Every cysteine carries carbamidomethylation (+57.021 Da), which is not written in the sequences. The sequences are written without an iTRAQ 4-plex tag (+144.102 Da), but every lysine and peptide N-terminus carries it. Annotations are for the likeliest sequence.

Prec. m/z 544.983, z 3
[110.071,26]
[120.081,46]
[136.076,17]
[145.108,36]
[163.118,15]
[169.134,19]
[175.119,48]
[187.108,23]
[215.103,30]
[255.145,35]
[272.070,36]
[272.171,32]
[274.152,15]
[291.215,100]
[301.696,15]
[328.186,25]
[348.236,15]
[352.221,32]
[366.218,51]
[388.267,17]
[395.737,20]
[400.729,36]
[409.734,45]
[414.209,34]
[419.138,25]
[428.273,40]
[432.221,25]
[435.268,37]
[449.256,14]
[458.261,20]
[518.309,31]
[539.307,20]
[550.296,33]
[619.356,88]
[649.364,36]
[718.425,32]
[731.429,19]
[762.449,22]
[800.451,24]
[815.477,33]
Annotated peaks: 120.081 -> imm(F) | 145.108 -> cleaved tag | 175.119 -> y1 | 255.145 -> y2-NH3 | 272.171 -> y2 | 301.696 -> b3²⁺ | 366.218 -> b4²⁺ | 400.729 -> b5-H2O²⁺ | 409.734 -> b5²⁺ | 449.256 -> b6-H2O²⁺ | 458.261 -> b6²⁺ | 518.309 -> y4 | 539.307 -> precursor-NH3³⁺ | 619.356 -> y5 | 718.425 -> y6 | 731.429 -> b4 | 800.451 -> b5-H2O | 815.477 -> y7
Candidate: KQGESPVTFVPR [0.99]
Formula: C68[13C]6H121N19[15N]2O20
Calculated mass: 1631.9239 Da
Share of listed intensity explained: 49%
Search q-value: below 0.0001
Organism: Mus musculus
Order not shown by the fragments: K1-G3, F9-V10

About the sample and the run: The sample under study is from Mus musculus. Sample details: material: sperm; itraq mix: Cmtm4 knockout and wild type. The peptides come from proteins digested with trypsin. Analysis was carried out on Q Exactive.